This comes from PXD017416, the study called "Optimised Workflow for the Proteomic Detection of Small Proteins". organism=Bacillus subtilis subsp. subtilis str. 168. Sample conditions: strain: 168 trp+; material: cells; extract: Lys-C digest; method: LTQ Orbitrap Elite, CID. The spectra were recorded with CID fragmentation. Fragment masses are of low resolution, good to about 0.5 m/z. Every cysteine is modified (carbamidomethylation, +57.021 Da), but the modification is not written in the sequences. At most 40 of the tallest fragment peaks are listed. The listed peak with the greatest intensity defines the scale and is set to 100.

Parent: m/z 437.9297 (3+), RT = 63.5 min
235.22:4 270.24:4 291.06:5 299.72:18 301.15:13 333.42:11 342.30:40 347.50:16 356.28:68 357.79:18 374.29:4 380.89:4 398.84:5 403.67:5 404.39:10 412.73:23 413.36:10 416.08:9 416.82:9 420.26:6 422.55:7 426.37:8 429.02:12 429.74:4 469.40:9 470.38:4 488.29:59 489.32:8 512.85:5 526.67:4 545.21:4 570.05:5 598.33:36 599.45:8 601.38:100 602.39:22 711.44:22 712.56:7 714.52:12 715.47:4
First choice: IRAQELINNLK, probability 99%
Modified residues: none | Precursor error: +0.2 ppm | Intensity explained: 71% | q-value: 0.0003 | Source protein: Ferredoxin--NADP reductase 2 (yumC, O05268) | Organism: Bacillus subtilis | Order not fixed by the main ion series: I1-R2, A3-Q4, N9-K11
Labelled peaks: 235.22 -> b4++, 270.24 -> b2+, 299.72 -> b5++, 301.15 -> y5++, 356.28 -> b6++ or y3-H2O+, 357.79 -> y6++, 374.29 -> y3+, 412.73 -> b7++, 469.40 -> b4+, 488.29 -> y4+, 489.32 -> y4+ isotope, 512.85 -> y9-H2O++, 598.33 -> b5+, 599.45 -> b5+ isotope, 601.38 -> y5+, 602.39 -> y5+ isotope, 711.44 -> b6+, 712.56 -> b6+ isotope, 714.52 -> y6+, 715.47 -> y6+ isotope